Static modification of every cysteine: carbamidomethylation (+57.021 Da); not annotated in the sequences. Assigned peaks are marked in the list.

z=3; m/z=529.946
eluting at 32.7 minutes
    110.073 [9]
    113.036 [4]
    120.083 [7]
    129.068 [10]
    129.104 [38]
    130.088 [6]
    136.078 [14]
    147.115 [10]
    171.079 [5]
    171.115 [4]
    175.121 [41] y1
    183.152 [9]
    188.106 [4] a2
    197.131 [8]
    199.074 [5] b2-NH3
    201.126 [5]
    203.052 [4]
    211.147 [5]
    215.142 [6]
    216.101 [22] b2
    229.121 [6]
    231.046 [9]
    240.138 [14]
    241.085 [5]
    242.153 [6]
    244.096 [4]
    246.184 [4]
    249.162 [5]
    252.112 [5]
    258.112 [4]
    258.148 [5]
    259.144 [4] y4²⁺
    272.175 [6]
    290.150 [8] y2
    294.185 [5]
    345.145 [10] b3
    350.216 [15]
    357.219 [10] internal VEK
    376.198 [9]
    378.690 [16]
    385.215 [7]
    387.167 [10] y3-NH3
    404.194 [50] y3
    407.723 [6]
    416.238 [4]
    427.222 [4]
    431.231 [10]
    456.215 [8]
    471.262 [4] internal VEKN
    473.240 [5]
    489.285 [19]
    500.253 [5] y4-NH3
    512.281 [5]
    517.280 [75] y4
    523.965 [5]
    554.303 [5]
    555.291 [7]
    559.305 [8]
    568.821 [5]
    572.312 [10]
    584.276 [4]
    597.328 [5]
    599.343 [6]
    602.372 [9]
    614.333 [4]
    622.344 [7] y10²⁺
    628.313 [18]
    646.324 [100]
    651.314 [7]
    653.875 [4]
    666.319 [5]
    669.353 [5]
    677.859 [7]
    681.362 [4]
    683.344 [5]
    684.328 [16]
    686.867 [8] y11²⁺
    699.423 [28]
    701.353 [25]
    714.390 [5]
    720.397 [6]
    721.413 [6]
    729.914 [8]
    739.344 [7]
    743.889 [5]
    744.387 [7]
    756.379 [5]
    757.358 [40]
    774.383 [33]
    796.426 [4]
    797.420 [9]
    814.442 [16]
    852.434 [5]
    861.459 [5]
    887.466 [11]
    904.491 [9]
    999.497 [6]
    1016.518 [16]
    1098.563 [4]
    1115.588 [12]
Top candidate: QSEQVEKNKINN[+0.9840]R
ID confidence: fairly high
PTMs: deamidation on N12 | Chemical formula: C64H110N22O25 | Theoretical neutral mass: 1586.8012 Da | Intensity explained: 24% | Organism: Homo sapiens | Residues whose order the peaks leave open: Q1-S2, Q4-K9

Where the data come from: The sample is from Homo sapiens. Peptides were generated by digestion with trypsin. Ions fragmented via HCD.